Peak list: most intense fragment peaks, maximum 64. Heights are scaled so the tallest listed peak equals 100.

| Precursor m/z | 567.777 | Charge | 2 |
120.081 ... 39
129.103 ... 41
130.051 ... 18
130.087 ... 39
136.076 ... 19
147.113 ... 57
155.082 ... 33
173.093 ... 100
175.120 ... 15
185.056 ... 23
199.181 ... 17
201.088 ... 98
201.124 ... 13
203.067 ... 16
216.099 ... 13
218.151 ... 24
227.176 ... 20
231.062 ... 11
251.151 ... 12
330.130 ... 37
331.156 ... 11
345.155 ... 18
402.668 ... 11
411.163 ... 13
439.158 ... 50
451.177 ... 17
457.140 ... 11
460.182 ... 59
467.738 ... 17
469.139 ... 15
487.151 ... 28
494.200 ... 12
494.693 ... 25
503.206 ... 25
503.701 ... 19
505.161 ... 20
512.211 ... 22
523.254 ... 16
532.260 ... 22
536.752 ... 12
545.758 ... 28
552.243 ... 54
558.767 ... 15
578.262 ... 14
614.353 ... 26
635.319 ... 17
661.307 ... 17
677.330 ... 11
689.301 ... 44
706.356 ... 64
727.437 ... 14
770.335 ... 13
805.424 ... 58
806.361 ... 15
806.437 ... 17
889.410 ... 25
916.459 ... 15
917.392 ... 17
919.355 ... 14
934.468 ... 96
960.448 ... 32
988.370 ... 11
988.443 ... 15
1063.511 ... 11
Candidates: none found

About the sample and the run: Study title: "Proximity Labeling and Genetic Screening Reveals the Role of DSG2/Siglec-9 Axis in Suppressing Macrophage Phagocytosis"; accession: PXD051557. Sample organism: Homo sapiens. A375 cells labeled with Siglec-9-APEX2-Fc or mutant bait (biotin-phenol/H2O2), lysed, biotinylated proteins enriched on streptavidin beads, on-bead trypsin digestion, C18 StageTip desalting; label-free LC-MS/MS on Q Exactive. Recorded for this sample: strain: A375 melanoma cell line; material: cells; extract: streptavidin enrichment of biotinylated proteins. Digestion protease: trypsin. The mass spectrometer used was Q Exactive, with HCD as the fragmentation method.